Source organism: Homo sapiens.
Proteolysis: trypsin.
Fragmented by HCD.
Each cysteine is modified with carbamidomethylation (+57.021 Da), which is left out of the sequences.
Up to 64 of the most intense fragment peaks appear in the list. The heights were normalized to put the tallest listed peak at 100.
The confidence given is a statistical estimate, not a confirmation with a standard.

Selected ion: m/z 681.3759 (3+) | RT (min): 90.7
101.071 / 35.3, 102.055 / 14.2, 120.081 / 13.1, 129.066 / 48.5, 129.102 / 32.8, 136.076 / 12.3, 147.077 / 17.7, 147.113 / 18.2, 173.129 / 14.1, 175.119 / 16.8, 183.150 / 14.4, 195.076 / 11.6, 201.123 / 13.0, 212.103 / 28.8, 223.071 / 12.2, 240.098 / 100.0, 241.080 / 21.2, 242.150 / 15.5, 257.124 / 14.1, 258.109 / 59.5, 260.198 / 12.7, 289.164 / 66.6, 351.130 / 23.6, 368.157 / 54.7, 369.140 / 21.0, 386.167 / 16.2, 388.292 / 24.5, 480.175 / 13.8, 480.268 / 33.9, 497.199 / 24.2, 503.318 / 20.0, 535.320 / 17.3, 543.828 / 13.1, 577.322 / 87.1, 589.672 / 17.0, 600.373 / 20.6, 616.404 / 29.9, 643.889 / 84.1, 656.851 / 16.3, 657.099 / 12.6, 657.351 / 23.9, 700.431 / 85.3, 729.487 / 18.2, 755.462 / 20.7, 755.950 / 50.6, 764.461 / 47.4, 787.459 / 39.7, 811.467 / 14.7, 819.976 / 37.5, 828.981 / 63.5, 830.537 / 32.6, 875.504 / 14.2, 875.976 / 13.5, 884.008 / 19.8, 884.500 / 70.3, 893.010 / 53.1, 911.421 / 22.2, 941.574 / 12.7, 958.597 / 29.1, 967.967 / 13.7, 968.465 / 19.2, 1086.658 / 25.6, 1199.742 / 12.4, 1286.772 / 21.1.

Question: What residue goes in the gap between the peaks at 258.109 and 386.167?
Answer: Gap of 128.058 observed, consistent with residue mass 128.059 for glutamine (Q).

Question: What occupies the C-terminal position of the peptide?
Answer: K, lysine.

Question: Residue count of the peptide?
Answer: Number of residues: 17.

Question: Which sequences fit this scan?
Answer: EQQEQLSLQQTIIDKLK (0.99)

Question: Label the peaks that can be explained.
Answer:
y1 +K: 147.113
y2 +L: 260.198
y3 +K: 388.292
y4 +D: 503.318
y5 +I: 616.404
y6 +I: 729.487
y7 +T: 830.537
y8 +Q: 958.597
y9 +Q: 1086.658
y9^2: 543.828
y10 +L: 1199.742
y10^2: 600.373
y11 +S: 1286.772
y11^2: 643.889
y12^2 +L: 700.431
y13^2 +Q: 764.461
y14^2 +E: 828.981
y15^2 +Q: 893.010
b2 +EQ: 258.109
b3 +Q: 386.167
y1-H2O: 129.102
y8-NH3: 941.574
y9-NH3^2: 535.320
y13-H2O^2: 755.462
y13-NH3^2: 755.950
y14-H2O^2: 819.976
y15-H2O^2: 884.008
y15-NH3^2: 884.500
b2-H2O: 240.098
b2-NH3: 241.080
b3-H2O: 368.157
b3-NH3: 369.140
b4-H2O: 497.199
a1: 102.055
int LS-CO: 173.129
int LS: 201.123
int QL: 242.150
int QQ: 257.124
imm. Q: 101.071